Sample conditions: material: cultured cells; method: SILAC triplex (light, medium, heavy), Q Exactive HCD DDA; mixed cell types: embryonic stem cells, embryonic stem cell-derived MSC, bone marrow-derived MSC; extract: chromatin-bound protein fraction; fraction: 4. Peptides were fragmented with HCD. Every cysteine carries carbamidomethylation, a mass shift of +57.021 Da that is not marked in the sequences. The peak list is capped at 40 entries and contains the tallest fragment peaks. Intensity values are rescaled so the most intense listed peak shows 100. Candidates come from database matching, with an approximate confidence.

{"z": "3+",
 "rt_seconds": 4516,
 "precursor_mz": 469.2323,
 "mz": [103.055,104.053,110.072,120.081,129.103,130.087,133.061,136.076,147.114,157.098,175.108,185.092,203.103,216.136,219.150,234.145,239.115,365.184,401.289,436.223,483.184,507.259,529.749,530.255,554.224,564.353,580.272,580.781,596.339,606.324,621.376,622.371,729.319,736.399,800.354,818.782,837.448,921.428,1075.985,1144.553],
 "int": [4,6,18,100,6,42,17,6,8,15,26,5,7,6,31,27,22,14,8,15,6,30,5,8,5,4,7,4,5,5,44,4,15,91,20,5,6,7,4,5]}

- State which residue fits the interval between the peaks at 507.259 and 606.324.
  The step is 99.065; valine (V) has residue mass 99.068 and matches it.

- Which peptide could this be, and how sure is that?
    FVTHEDAVAAMSK (99%)

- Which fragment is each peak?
  M immonium: 104.05
H immonium: 110.07
F immonium: 120.08
y1-18: 129.10
y1-17: 130.09
y1: 147.11
y2-18: 216.14
a2: 219.15
y2: 234.15
internal-TH: 239.12
y3: 365.18
y4: 436.22
internal-THED: 483.18
y5: 507.26
y10^2: 529.75
y11^2: 580.27
y6: 606.32
b6: 729.32
b7: 800.35
y9: 921.43

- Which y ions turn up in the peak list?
  y1, y2, y3, y4, y5, y6, y9, y10 and y11.